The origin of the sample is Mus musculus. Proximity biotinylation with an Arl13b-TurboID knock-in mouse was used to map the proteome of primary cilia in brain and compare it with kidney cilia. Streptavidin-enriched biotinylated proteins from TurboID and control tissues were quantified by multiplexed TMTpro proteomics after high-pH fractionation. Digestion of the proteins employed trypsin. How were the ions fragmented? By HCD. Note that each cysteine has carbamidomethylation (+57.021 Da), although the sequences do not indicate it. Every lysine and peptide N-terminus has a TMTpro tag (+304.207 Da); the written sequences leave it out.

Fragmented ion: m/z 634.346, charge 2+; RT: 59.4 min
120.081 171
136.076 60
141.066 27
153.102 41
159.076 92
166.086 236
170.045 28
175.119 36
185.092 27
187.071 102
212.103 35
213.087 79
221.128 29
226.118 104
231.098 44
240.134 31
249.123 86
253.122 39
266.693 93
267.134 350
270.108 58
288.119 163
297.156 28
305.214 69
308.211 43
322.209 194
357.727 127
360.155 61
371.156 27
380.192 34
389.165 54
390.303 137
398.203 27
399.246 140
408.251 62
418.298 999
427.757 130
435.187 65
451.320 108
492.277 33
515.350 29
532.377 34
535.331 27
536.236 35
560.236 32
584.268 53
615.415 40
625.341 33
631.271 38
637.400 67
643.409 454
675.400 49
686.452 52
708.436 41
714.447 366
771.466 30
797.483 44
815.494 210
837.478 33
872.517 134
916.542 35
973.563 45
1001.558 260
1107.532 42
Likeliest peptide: LPQATGETF, 99%
Modifications: only the fixed ones; Elemental formula: C51[13C]7H91N11[15N]2O18; Cleavages seen: 8 of 8; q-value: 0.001; Source protein: Valine--tRNA ligase, mitochondrial (Vars2, Q3U2A8); Organism: Mus musculus; Specificity: one end was not made by the enzyme; Order not shown by the fragments: none
Fragment annotation: imm(F) = 120.081, int TG-H2O = 141.066, int TG = 159.076, y1+ = 166.086, int GE = 187.071, int ET-H2O = 213.087, int PQ = 226.118, int ET = 231.098, y2-H2O+ = 249.123, y2+ = 267.134, int TGE-H2O = 270.108, int TGE = 288.119, int PQA = 297.156, cleaved tag = 305.214, int TGET = 389.165, a1+ = 390.303, int PQAT = 398.203, b1+ = 418.298, y4-H2O+ = 435.187, b2+ = 515.350, y5-H2O+ = 536.236, int PQATGE = 584.268, a3+ = 615.415, prec-H2O++ = 625.341, b3+ = 643.409, a4+ = 686.452, b4+ = 714.447, b5-H2O+ = 797.483, b5+ = 815.494, b6+ = 872.517, a7+ = 973.563, b7+ = 1001.558